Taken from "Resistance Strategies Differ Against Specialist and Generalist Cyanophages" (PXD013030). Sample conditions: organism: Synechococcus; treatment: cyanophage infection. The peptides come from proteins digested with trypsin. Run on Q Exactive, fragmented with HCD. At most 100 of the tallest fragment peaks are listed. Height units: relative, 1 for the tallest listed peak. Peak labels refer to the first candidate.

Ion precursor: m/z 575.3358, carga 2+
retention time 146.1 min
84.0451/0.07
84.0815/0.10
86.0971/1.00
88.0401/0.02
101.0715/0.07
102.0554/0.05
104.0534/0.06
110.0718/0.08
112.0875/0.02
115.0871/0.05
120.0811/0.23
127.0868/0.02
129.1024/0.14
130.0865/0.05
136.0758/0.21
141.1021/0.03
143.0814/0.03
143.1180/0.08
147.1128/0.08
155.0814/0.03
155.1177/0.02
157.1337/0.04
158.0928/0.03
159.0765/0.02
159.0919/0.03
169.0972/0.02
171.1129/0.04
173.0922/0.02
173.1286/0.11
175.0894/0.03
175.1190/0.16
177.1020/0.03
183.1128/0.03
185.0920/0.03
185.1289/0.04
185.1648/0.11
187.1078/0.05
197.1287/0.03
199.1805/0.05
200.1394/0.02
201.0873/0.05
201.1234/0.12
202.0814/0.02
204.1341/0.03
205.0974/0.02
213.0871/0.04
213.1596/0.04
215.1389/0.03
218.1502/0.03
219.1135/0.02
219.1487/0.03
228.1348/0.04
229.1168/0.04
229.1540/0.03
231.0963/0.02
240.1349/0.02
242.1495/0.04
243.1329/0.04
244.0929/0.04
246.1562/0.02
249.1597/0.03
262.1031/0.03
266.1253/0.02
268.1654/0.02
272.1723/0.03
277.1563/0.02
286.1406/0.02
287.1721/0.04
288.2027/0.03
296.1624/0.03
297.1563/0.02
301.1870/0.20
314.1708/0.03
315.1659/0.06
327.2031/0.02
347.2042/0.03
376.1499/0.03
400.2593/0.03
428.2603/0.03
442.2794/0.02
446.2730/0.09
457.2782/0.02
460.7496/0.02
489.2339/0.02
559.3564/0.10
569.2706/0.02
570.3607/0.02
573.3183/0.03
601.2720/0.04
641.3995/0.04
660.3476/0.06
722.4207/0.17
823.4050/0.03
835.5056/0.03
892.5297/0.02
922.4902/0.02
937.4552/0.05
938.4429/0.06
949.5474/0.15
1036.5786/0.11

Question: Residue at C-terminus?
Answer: Arginine, R.

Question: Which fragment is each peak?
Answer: 175.1190 y1; 246.1562 y2; 347.2042 y3; 446.2730 y4; 559.3564 y5; 722.4207 y6; 835.5056 y7; 892.5297 y8; 949.5474 y9; 1036.5786 y10; 201.1234 b2; 315.1659 b4; 158.0928 y1-NH3; 428.2603 y4-H2O; 183.1128 b2-H2O; 240.1349 b3-H2O; 297.1563 b4-H2O; 173.1286 a2; 287.1721 a4; 143.1180 int GL-CO; 155.0814 int TA-H2O; 171.1129 int GL; 173.0922 int TA; 202.0814 int SGG; 228.1348 int GGL; 249.1597 int LY-CO; 277.1563 int LY; 86.0971 L/I immonium; 112.0875 R-NH3 immonium; 136.0758 Y immonium

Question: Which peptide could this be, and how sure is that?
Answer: LSGGLYIVTAR [0.99]
Probable co-eluting peptide: VLNYSMGLPR/2 at m/z 575.31, with 213.1596 b2; 272.1723 y2; 327.2031 b3; 442.2794 y4; 573.3183 y5; 660.3476 y6; 937.4552 y8